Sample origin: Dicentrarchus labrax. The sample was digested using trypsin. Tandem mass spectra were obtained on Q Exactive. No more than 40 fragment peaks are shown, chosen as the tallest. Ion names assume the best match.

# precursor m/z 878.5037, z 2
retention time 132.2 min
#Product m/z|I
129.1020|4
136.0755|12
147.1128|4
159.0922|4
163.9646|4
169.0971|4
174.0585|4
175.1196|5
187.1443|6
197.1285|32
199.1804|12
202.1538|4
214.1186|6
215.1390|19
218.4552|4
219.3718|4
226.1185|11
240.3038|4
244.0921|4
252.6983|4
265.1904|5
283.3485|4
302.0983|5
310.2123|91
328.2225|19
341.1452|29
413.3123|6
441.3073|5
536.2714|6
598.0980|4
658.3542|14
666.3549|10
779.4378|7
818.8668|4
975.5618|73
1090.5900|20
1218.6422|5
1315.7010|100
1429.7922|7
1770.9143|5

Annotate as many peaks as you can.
{"175.1196": "y1 +R", "666.3549": "y6", "779.4378": "y7 +L", "975.5618": "y9 +PV", "1090.5900": "y10 +D", "1218.6422": "y11 +Q", "1315.7010": "y12 +P", "658.3542": "y12^2+", "215.1390": "b2 +LT", "328.2225": "b3 +I", "441.3073": "b4 +I", "197.1285": "b2-18", "310.2123": "b3-18", "187.1443": "a2", "413.3123": "a4", "226.1185": "internal PQ", "244.0921": "internal QD", "341.1452": "internal PQD"}

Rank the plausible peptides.
LTIIPQDPVLFSGSLR
Posterior probability: 0.98